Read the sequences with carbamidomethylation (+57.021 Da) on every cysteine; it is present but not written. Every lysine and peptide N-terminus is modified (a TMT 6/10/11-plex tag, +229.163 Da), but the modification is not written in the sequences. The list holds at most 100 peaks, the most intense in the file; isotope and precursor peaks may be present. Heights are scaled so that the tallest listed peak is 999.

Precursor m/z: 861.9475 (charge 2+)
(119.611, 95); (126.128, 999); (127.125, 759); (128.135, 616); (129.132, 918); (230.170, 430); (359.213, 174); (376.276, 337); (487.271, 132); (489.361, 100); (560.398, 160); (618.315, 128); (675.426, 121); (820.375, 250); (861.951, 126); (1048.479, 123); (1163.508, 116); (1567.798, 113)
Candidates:
* EQMSDIDDAIK, 99%
Modifications: only the fixed ones
Molecular formula: C67[13C]8H125N15[15N]2O26S
Theoretical neutral mass: 1721.8911 Da
Explained intensity: 96%
Backbone bonds with an ion: 8 of 10
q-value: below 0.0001
Protein match: SUB1 regulator of transcription b isoform X1 (sub1b, A0AC58JID0)
Taxon: Danio rerio
Fragment assignments: [(126.128, "tag reporter"), (127.125, "tag reporter"), (128.135, "tag reporter"), (129.132, "tag reporter"), (230.170, "intact tag"), (359.213, "b1"), (376.276, "y1"), (487.271, "b2"), (489.361, "y2"), (560.398, "y3"), (618.315, "b3"), (675.426, "y4"), (820.375, "b5"), (861.951, "precursor²⁺"), (1048.479, "b7"), (1163.508, "b8")]

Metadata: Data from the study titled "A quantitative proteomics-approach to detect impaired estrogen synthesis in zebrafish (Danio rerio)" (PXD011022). The sample was sourced from Danio rerio. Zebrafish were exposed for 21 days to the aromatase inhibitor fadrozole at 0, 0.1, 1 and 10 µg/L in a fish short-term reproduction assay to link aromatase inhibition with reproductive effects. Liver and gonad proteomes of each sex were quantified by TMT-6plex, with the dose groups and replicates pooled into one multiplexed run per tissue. The sample: material: testis; time: 21 days exposure. The digestion used trypsin. Measured on Q Exactive.